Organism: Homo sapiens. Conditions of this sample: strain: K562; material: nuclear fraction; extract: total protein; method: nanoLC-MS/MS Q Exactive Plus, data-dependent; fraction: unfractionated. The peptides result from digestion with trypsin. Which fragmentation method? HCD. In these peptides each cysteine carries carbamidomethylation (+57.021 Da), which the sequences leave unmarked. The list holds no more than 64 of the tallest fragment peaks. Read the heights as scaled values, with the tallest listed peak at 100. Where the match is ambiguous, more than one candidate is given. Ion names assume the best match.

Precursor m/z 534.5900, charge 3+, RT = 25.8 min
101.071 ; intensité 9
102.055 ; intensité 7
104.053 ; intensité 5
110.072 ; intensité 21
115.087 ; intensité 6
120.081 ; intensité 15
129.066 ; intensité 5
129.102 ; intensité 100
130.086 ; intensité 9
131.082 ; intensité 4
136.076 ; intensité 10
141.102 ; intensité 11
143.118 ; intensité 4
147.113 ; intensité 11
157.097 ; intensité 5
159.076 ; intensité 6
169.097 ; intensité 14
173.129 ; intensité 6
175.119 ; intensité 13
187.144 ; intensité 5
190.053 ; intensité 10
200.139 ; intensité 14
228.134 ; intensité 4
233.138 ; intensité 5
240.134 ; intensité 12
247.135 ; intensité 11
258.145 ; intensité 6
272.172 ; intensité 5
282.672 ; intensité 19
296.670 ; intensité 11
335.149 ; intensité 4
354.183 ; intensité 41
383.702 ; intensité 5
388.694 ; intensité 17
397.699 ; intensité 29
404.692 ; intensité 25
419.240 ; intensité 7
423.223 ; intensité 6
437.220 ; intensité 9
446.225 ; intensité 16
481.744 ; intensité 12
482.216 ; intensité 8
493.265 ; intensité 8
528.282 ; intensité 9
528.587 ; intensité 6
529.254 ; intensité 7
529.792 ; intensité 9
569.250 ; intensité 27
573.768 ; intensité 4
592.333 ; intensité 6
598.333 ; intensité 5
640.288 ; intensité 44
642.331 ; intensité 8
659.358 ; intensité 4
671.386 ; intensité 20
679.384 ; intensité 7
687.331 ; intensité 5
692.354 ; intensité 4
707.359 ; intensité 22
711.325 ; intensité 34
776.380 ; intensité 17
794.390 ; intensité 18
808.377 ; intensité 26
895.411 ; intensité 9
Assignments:
175.119 y1 +R
335.149 y2 +C
482.216 y3 +F
569.250 y4 +S
640.288 y5 +A
711.325 y6 +A
808.377 y7 +P
404.692 y7 2+
895.411 y8 +S
493.265 b4
247.135 b4 2+
592.333 b5 +V
296.670 b5 2+
707.359 b6 +D
354.183 b6 2+
794.390 b7 +S
397.699 b7 2+
446.225 b8 2+ +P
481.744 b9 2+ +A
776.380 b7-H2O
388.694 b7-H2O 2+
437.220 b8-H2O 2+
528.587 parent-H2O 3+
131.082 int. AS-CO
141.102 int. PA-CO
159.076 int. AS
169.097 int. PA
240.134 int. PAA
101.071 Imm-Q
110.072 Imm-H
120.081 Imm-F
Candidate sequences: {"HRQAVDSPAASFCR": "99%"}
PTMs: only the fixed ones; Calculated mass: 1600.7529 Da; Error: -2.9 ppm; Explained intensity: 60%; Cleavages seen: 10 of 13; Protein match: Nucleolar protein 6 (NOL6, Q9H6R4)